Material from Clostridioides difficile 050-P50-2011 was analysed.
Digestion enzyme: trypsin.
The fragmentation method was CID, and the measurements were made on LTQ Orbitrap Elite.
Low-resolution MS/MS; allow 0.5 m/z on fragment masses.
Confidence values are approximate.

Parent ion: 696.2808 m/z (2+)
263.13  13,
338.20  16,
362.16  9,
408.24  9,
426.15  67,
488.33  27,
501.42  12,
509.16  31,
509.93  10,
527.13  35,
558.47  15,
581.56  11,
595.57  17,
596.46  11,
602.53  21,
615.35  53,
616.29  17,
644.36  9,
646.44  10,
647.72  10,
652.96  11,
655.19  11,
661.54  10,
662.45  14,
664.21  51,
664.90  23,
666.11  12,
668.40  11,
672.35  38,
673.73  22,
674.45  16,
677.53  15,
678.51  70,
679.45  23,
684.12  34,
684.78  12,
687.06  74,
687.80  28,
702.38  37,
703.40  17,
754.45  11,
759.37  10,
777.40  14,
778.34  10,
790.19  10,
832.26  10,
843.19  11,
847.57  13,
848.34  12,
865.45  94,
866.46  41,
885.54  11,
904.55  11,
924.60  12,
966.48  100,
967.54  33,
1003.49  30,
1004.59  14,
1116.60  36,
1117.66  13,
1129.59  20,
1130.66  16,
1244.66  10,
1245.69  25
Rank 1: M(ox)DYTYSGGYYR
Reliability: firm, 99%
Modifications: oxidation on M1
Elemental formula: C62H82N14O21S
Monoisotopic mass: 1390.5500 Da
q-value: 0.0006
Residues the ladder does not order: Y10-R11
Explained peaks:
- b(2), 263.13
- y(2), 338.20
- b(3)-H2O, 408.24
- b(3), 426.15
- y(3), 501.42
- b(4)-H2O, 509.16
- b(4), 527.13
- y(5), 615.35
- y(5) isotope, 616.29
- b(5)-H2O, 672.35
- precursor-H2O++, 687.06
- y(6), 702.38
- y(6) isotope, 703.40
- b(6)-H2O, 759.37
- b(6), 777.40
- y(7), 865.45
- y(7) isotope, 866.46
- y(8), 966.48
- y(8) isotope, 967.54
- y(9), 1129.59
- y(9) isotope, 1130.66
- y(10), 1244.66